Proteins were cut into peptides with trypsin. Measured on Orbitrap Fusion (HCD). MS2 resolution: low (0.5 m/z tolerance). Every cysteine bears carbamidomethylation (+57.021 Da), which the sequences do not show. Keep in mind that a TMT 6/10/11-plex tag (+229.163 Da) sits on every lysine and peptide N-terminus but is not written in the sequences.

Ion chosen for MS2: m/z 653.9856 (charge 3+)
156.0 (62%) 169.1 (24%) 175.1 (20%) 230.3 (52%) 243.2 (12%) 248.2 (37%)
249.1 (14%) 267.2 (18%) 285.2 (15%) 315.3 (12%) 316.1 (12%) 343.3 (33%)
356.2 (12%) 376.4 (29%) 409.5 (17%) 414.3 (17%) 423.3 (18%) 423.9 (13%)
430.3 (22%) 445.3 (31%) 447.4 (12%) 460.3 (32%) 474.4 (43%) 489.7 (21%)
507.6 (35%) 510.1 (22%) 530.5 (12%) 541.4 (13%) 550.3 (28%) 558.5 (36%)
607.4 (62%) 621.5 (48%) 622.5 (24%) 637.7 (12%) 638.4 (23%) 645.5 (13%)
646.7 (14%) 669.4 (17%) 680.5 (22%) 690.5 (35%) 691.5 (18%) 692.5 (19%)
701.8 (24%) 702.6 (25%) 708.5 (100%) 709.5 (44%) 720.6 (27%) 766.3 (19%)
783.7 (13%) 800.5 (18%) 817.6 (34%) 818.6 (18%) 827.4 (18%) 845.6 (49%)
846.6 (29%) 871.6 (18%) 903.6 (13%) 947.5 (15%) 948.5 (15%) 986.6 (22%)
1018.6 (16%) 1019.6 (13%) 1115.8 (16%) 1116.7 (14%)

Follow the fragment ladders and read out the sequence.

Precursor neutral mass is 1958.935 Da (m/z 653.9856, charge state 3+).

From a start of water plus a proton (19.018), the y ions read from the C-terminal end:
y1 156.0: +137.0 = H
y2 285.2: +129.2 = E
y3 445.3: +160.1 = C(+57.02)
y 800.5: +355.2 = a gap of unknown composition
y 947.5: +147.0 = F
y 1018.6: +71.1 = A
y 1115.8: +97.2 = P
Interval from the last y ion to the full peptide (MH+): 844.1 = a gap of unknown composition

We read the b series from the N-terminus, starting from a proton (1.007):
b1 343.3: +342.3 = L/I with the terminal +229.16
b3 621.5: +278.2 = perhaps D + Y, or F + M, or M + M(+15.99) (order unknown)
b4 708.5: +87.0 = S
b5 845.6: +137.1 = H

So far the sequence reads L[gap 278.2]SHPAF[gap 355.2]CEH, with masses in place of the unread parts. I and L are not distinguished.

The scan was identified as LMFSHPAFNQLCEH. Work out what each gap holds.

278.2 Da is MF, whose residues add up to 278.109.
355.2 Da is NQL, whose residues add up to 355.186.
Peptide mass: 1958.933 Da (calculated).

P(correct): 99%
Assigned peaks:
708.5 b4
156.0 y1
845.6 b5
621.5 b3
709.5 b4 isotope
474.4 b2 or y7^2
558.5 y9^2 or y4
507.6 b7^2
690.5 b4-18
343.3 b1
445.3 y3
846.6 b5 isotope
622.5 b3 isotope
680.5 a4
510.1 y8^2
423.3 b5^2
800.5 y6
691.5 b4-18 isotope
669.4 y5-17
1115.8 y9
1018.6 y8
947.5 y7
285.2 y2
1116.7 y9 isotope
1019.6 y8 isotope